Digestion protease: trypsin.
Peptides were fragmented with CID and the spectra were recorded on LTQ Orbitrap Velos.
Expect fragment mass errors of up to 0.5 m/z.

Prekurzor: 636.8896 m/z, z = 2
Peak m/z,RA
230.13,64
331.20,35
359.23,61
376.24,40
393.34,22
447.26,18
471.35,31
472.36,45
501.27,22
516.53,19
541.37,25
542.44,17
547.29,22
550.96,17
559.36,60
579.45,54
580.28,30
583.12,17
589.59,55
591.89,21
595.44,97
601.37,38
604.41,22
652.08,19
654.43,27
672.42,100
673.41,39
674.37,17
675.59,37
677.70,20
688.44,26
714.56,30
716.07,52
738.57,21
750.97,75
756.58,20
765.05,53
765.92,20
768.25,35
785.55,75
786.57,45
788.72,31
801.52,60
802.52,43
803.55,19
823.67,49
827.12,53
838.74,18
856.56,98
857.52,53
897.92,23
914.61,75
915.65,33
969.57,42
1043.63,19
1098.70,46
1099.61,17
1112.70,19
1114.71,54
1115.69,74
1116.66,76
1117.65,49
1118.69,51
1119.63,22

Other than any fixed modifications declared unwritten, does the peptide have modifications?
Yes. To be listed: a TMT 6/10/11-plex tag on the N-terminus.

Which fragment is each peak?
601.37 (y(5)), 714.56 (y(6) +L), 801.52 (y(7) +S), 914.61 (y(8) +L), 359.23 (b(1) +(tmt)-E), 472.36 (b(2) +L), 559.36 (b(3) +S), 672.42 (b(4) +L), 785.55 (b(5) +I), 856.56 (b(6) +A), 969.57 (b(7) +L), 1098.70 (b(8) +E), 541.37 (b(3)-H2O), 654.43 (b(4)-H2O), 331.20 (a(1)), 673.41 (b(4) isotope), 786.57 (b(5) isotope), 857.52 (b(6) isotope), 915.65 (y(8) isotope), 1099.61 (b(8) isotope)

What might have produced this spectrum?
(tmt)-ELSLIALER, probability 99%

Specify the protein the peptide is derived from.
Dipeptidase (PECAL_4P03960, A0A8J2WMA3), residues 184 to 192.

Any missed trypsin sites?
The peptide contains none.